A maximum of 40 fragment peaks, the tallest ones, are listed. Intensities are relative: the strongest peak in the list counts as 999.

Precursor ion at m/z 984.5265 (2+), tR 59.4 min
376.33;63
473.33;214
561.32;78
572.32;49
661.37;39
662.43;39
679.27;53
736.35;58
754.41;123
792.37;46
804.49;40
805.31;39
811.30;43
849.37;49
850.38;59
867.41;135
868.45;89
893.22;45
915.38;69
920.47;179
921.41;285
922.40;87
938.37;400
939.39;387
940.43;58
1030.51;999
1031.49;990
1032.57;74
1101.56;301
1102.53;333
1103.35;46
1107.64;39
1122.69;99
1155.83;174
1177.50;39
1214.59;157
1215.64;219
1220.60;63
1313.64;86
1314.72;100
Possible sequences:
* FMQTFVLAPEGSVANK[+229.1629], 0.90
Mods: a TMT 6/10/11-plex tag on K16; Precursor error: -0.2 ppm; Cleavages seen: 7 of 15; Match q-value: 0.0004; Species: Homo sapiens; Neutral mass: 1967.038 Da
Peak annotations:
ion	m/z
y1	376.33
y3	561.32
y6	804.49
y8	1030.51
y9	1101.56
y10	1214.59
y11	1313.64
b6	754.41
b7	867.41
b8	938.37
y2-NH3	473.33
y7-H2O	915.38
b6-H2O	736.35
b7-H2O	849.37
b7-NH3	850.38
b8-H2O	920.47
b8-NH3	921.41
b7 M+1	868.45
b8-NH3 M+1	922.40

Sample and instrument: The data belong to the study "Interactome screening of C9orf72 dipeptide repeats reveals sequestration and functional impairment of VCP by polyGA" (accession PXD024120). Sample from Homo sapiens. Conditions of this sample: strain: HEK293T; material: cells; extract: streptavidin pull-down of biotinylated proteins; mixed conditions: BioID2 alone, BioID2-polyGP, -polyGA, -polyPA, -polyGR, -polyPR, pools. Protease used: trypsin. These are CID spectra acquired on Orbitrap Fusion Lumos. The fragment scans are low resolution (about ±0.5 m/z).